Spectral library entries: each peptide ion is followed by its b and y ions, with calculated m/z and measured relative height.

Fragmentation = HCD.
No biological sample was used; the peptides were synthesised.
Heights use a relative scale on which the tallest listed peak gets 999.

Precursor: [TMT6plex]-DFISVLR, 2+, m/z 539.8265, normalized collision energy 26
175.119|999 <y1>
288.203|30 <y2>
345.197|350 <b1>
387.271|40 <y3>
474.303|90 <y4>
492.266|100 <b2>
587.388|100 <y5>
605.350|170 <b3>
692.382|270 <b4>
734.456|390 <y6>
791.450|739 <b5>
904.534|869 <b6>

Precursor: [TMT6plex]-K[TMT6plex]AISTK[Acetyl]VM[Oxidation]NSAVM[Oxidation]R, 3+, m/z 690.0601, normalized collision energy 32
175.119|180 <y1>
294.218|90 <b1++>
322.154|30 <y2>
329.736|240 <b2++>
386.278|549 <b3++>
420.689|30 <y7++>
421.223|20 <y3>
429.794|290 <b4++>
480.318|170 <b5++>
492.260|50 <y4>
555.276|20 <y9++>
565.371|999 <b6++>
579.292|70 <y5>
587.428|50 <b1>
614.905|759 <b7++>
658.465|30 <b2>
688.423|160 <b8++>
693.335|130 <y6>
745.444|90 <b9++>
771.549|60 <b3>
788.960|80 <b10++>
824.479|100 <b11++>
840.370|80 <y7>
858.581|50 <b4>
874.013|50 <b12++>
939.439|40 <y8>
947.531|10 <b13++>
959.629|30 <b5>
1129.734|40 <b6>
1228.803|30 <b7>
1297.624|10 <y11>

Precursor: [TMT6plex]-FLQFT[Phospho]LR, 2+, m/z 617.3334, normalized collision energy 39
175.119|999 <y1>
288.203|599 <y2>
377.239|579 <b1>
490.323|569 <b2>
618.381|729 <b3>
765.450|190 <b4>

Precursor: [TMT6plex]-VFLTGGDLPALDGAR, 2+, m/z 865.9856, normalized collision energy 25
303.178|999 <y3>
329.239|500 <b1>
476.307|333 <b2>
589.391|333 <b3>
690.439|166 <b4>
812.462|666 <y8>
919.509|500 <b7>
1032.593|166 <b8>
1142.580|166 <y12>
1402.733|166 <y14>
1428.794|333 <b12>

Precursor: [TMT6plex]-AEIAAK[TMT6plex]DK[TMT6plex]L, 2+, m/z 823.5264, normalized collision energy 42
301.207|360 <b1>
430.250|999 <b2>
489.360|729 <y2>
516.845|30 <y5++>
521.837|40 <b6++>
543.334|380 <b3>
552.363|40 <y6++>
579.350|180 <b7++>
604.387|180 <y3>
608.905|40 <y7++>
614.371|400 <b4>
673.426|40 <y8++>
685.408|190 <b5>
757.979|40 <b8++>
961.645|110 <y4>
1032.682|150 <y5>
1042.666|90 <b6>
1103.719|220 <y6>
1157.693|260 <b7>
1216.803|60 <y7>
1345.846|70 <y8>

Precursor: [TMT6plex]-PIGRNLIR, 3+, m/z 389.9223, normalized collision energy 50
175.119|999 <y1>
288.203|170 <y2>
327.223|310 <b1>
364.730|20 <y6++>
384.240|50 <b5++>
401.287|80 <y3>
440.307|140 <b2>
497.328|110 <b3>
515.330|90 <y4>

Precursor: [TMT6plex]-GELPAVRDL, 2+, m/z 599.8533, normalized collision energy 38
132.102|60 <y1>
247.129|140 <y2>
287.192|120 <b1>
403.230|90 <y3>
416.234|709 <b2>
476.793|579 <b7++>
502.298|50 <y4>
529.318|999 <b3>
534.306|669 <b8++>
573.336|30 <y5>
626.371|90 <b4>
670.388|410 <y6>
697.408|829 <b5>
783.472|250 <y7>
796.477|230 <b6>
912.515|60 <y8>

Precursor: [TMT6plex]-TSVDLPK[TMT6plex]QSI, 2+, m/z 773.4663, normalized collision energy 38
331.218|230 <b1>
418.250|220 <b2>
517.318|110 <b3>
600.374|170 <b7++>
632.345|999 <b4>
664.403|150 <b8++>
704.450|50 <y4>
707.919|90 <b9++>
745.429|320 <b5>
801.503|599 <y5>
842.482|30 <b6>
914.587|260 <y6>
1029.614|80 <y7>
1128.683|30 <y8>
1215.715|60 <y9>

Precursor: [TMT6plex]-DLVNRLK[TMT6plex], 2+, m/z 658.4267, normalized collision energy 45
345.197|999 <b1>
376.276|529 <y1>
414.250|50 <b5++>
429.790|30 <y5++>
458.281|559 <b2>
486.332|320 <y6++>
489.360|330 <y2>
557.350|380 <b3>
645.461|30 <y3>
671.393|210 <b4>
759.504|40 <y4>
827.494|110 <b5>
858.572|50 <y5>
940.578|40 <b6>
971.656|300 <y6>

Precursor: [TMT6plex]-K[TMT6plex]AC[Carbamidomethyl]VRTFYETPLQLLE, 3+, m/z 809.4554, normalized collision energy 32
148.060|121 <y1>
261.145|274 <y2>
374.229|33 <y3>
502.287|11 <y4>
587.428|22 <b1>
661.394|22 <b7++>
712.424|22 <y6>
742.926|44 <b8++>
807.447|230 <b9++>
857.971|703 <b10++>
906.498|44 <b11++>
963.040|713 <b12++>
1027.069|999 <b13++>
1083.611|241 <b14++>

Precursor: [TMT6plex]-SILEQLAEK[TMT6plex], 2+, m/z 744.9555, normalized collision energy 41
317.202|899 <b1>
376.276|999 <y1>
430.286|789 <b2>
505.318|350 <y2>
543.370|500 <b3>
576.355|599 <y3>
672.413|719 <b4>
689.440|549 <y4>
800.472|729 <b5>
817.498|200 <y5>
913.556|330 <b6>
946.541|290 <y6>
984.593|240 <b7>
1059.625|290 <y7>
1113.635|70 <b8>
1172.709|60 <y8>

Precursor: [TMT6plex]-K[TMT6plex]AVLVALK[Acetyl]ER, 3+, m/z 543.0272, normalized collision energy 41
175.119|609 <y1>
294.179|40 <y4++>
294.218|320 <b1++>
304.162|70 <y2>
329.736|749 <b2++>
379.270|999 <b3++>
435.812|909 <b4++>
474.267|120 <y3>
485.347|829 <b5++>
520.865|979 <b6++>
577.407|280 <b7++>
587.351|160 <y4>
587.428|40 <b1>
658.388|450 <y5>
662.460|40 <b8++>
726.981|70 <b9++>
757.457|430 <y6>
870.541|420 <y7>
969.609|160 <y8>
1040.646|280 <y9>

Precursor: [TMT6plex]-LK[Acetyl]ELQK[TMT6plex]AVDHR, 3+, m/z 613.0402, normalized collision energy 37
175.119|270 <y1>
312.178|999 <y2>
343.254|70 <b1>
477.788|10 <y6++>
513.360|40 <b2>
597.310|10 <y5>
598.359|30 <y8++>
620.905|60 <b6++>
642.402|90 <b3>
656.424|70 <b7++>
705.958|60 <b8++>
747.933|40 <y10++>
755.486|40 <b4>
763.471|749 <b9++>
832.001|90 <b10++>
883.545|30 <b5>